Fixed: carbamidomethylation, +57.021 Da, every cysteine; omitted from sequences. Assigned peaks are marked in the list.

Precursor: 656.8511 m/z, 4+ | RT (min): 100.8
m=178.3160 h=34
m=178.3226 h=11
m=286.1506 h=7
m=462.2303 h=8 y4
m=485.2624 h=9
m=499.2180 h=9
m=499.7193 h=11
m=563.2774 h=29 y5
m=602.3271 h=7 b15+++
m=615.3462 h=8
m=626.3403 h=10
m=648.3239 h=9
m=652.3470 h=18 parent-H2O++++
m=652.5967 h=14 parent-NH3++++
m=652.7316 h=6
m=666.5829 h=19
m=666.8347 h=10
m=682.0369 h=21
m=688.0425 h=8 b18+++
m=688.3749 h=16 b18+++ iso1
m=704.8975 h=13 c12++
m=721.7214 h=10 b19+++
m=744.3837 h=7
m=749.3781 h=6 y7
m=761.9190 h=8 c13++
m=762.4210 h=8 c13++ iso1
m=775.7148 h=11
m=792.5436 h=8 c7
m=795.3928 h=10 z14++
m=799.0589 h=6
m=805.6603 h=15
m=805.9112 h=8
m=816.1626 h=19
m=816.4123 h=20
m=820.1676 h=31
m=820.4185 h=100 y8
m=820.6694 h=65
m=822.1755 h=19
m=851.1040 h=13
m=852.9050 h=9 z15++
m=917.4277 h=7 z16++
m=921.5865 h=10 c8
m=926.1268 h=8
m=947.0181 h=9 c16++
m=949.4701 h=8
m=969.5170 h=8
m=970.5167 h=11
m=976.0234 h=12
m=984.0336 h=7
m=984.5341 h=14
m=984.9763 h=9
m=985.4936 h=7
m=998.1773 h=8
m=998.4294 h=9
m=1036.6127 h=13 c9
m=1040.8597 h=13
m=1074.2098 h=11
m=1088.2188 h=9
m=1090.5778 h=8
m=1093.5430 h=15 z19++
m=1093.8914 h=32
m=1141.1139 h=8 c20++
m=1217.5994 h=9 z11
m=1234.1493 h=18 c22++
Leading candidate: VILPRPVEDRESNWLASVTTEGR (99%)
Mods: none
Molecular formula: C114H186N34O37
Explained intensity: 40%
Cleavages seen: 12 of 22
Order taken from the database: V1-P4, R5-V7, R10-S12, W14-L15, S17-V18, E21-G22

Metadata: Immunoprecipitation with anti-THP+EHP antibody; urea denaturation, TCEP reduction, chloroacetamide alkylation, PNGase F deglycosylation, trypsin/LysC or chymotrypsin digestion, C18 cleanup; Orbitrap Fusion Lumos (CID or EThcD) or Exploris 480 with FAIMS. Sample conditions: organism: Homo sapiens; method: Orbitrap Fusion Lumos, trypsin digest, EThcD. Digestion: trypsin. Ions fragmented via EThcD.